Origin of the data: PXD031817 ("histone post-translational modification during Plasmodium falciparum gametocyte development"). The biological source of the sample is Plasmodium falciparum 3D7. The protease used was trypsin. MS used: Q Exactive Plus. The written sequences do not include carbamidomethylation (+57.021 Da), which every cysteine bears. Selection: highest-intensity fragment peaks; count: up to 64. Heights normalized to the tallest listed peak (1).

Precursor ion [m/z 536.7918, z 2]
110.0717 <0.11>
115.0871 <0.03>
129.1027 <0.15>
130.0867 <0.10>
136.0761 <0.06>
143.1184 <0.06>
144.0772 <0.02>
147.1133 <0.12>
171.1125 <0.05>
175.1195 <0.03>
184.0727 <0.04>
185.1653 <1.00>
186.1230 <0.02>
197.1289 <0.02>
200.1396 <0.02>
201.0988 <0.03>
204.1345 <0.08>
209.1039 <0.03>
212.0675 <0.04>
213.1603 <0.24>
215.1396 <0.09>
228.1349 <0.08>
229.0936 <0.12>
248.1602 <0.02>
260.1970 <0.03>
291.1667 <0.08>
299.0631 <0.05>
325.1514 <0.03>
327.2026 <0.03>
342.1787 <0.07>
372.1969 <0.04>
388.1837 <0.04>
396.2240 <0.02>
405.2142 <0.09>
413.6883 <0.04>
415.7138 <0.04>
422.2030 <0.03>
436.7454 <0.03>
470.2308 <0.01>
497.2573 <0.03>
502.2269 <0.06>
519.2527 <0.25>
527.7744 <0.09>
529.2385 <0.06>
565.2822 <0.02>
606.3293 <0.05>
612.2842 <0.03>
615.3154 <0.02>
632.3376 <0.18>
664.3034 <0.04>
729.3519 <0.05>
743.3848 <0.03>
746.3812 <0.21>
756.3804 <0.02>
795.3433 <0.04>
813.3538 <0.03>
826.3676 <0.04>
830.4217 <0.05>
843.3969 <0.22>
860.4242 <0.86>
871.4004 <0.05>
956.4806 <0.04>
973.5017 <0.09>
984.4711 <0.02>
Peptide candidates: {"VINNLNNSGK": 0.99}
Modifications: none | Formula: C44H77N15O16 | Theoretical neutral mass: 1071.5673 Da | Bond coverage: 9 of 9 | Protein: Phosphoglycerate mutase, putative (PF3D7_0310300, C0H469) | Organism: Plasmodium falciparum | Observed mass: 1071.569 Da
Matched peaks:
  147.1133 y1
  204.1345 y2
  291.1667 y3
  405.2142 y4
  519.2527 y5
  632.3376 y6
  746.3812 y7
  860.4242 y8
  973.5017 y9
  213.1603 b2
  327.2026 b3
  129.1027 y1-H2O
  130.0867 y1-NH3
  186.1230 y2-H2O
  388.1837 y4-NH3
  502.2269 y5-NH3
  615.3154 y6-NH3
  729.3519 y7-NH3
  843.3969 y8-NH3
  422.2030 y8-NH3++
  956.4806 y9-NH3
  185.1653 a2
  200.1396 int IN-CO
  201.0988 int NN-CO
  228.1349 int IN
  229.0936 int NN
  342.1787 int INN